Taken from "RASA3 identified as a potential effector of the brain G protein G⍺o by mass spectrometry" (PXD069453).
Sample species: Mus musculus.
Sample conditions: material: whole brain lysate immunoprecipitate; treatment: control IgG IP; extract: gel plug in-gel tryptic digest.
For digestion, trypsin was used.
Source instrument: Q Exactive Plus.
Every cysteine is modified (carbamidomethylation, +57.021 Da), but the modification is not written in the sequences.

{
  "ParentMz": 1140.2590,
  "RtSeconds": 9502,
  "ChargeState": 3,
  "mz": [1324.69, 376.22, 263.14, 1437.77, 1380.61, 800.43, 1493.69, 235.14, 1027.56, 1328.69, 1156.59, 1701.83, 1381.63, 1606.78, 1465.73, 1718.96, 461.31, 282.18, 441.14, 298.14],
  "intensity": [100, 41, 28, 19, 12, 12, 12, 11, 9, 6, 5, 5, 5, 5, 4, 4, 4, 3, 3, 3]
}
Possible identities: {"VYLLPDGREEGVGGSGGGPALLPAEGAVFLTTYR": "fairly high"}
Mods: none
Chemical formula: C154H240N40O48
Monoisotopic mass: 3417.7569 Da
Intensity explained: 84%
Backbone bonds with an ion: 10 of 33
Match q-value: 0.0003
Protein: Myotubularin-related protein 5 (Sbf1, Q6ZPE2)
Protein positions: 902-935
Protein's organism: Mus musculus
Observed mass: 3417.755 Da
Residues the ladder does not order: V1-Y2, P5-V12, G13-G18, P19-L21, P23-A24, G26-V28, F29-R34
Peaks accounted for:
y12	1324.69
b3	376.22
b2	263.14
y13	1437.77
y6	800.43
a2	235.14
y9	1027.56
b12	1328.69
y10	1156.59
y30++	1465.73
y16	1718.96
int. PAL	282.18
int. PAE	298.14